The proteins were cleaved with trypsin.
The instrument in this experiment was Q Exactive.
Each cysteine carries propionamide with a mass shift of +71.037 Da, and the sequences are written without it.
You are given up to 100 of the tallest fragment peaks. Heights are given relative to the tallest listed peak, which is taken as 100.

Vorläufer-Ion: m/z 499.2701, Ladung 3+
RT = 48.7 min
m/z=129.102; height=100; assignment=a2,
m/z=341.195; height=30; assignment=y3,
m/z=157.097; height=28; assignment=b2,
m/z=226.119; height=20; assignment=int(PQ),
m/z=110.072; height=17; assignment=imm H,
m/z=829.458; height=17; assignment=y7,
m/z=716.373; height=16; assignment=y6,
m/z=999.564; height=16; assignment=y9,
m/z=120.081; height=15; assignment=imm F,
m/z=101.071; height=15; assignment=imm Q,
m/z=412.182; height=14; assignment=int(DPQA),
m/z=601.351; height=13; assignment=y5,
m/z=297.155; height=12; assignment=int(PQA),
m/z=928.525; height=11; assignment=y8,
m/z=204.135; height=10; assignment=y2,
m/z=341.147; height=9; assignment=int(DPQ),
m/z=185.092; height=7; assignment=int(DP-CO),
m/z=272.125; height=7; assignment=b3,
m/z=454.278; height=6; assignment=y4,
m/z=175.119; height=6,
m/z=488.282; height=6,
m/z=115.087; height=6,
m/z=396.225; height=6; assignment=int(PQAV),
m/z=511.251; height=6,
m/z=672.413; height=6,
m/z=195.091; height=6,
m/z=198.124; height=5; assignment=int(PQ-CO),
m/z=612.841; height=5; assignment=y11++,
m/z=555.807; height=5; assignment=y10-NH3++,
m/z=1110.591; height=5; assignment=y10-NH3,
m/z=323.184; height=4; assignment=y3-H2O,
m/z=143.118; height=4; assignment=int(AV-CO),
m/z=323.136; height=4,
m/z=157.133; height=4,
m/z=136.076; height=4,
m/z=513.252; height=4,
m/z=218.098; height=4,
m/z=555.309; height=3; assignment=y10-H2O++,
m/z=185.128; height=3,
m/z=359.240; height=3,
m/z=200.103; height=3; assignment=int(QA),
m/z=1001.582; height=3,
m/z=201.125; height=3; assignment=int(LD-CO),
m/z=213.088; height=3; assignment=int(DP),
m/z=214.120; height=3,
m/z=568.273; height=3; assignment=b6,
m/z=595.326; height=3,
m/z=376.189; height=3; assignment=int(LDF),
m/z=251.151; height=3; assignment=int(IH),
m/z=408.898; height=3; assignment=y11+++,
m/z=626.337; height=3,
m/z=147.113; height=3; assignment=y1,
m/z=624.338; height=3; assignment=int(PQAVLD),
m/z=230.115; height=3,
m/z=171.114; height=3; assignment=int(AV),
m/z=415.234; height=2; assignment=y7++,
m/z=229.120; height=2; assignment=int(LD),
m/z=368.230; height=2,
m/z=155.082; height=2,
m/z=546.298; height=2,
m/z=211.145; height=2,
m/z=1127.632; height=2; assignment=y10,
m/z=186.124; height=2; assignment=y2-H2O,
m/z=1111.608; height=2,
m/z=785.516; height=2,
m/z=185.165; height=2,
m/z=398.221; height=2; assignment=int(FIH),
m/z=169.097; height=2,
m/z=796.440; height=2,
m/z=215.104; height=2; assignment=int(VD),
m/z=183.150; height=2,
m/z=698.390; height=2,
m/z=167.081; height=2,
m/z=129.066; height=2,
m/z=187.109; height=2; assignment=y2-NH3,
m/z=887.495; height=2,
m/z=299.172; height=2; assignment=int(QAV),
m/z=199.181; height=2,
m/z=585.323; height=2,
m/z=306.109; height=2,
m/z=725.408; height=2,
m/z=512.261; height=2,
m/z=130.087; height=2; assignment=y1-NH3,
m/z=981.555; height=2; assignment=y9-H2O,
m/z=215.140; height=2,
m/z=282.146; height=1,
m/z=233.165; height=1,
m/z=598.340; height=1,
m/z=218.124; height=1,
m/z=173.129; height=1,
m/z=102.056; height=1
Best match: GVDPQAVLDFIHGK - 99%
PTMs: none; Molecular formula: C68H106N18O20; Theoretical neutral mass: 1494.7831 Da; Intensity explained: 79%; Cleavages seen: 12 of 13; Precursor neutral mass: 1494.788 Da; Order taken from the database: G1-V2